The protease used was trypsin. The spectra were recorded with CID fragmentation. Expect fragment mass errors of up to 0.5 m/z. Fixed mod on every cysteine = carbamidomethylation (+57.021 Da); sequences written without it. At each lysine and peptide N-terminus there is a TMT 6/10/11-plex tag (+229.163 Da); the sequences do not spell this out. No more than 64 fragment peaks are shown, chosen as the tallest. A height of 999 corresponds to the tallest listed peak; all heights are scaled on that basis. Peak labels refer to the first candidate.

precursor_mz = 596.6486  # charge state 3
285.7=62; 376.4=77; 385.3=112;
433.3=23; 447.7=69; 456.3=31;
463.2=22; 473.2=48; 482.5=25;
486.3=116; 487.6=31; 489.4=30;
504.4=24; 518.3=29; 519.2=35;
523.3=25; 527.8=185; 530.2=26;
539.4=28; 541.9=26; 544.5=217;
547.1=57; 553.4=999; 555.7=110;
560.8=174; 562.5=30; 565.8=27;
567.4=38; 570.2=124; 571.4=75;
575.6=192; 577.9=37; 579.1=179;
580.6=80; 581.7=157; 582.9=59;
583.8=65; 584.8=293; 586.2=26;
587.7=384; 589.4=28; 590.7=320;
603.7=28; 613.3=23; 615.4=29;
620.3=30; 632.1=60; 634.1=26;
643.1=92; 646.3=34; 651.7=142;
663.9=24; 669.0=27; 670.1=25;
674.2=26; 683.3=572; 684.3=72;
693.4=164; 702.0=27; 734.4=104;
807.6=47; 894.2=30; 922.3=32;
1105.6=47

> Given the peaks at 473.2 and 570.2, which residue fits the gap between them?
Difference 97.0, in line with proline (P) (residue mass 97.1).

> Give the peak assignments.
y3 +PLR at 385.3 | y4 +T at 486.3 | y5 +T at 587.7 | y6 +F at 734.4 | y9 +PNC at 1105.6 | y9(2+) at 553.4 | b3 +EGG at 473.2 | b4 +P at 570.2 | b5 +L at 683.3 | b8(2+) +PNC at 527.8 | b10(2+) +FT at 651.7 | y9-18(2+) at 544.5 | b10-18(2+) at 643.1 | b11-18(2+) at 693.4 | parent-18(3+) at 590.7 | b5 iso1 at 684.3

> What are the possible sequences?
- EGGPLPNCFTTPLR (confidence 99%)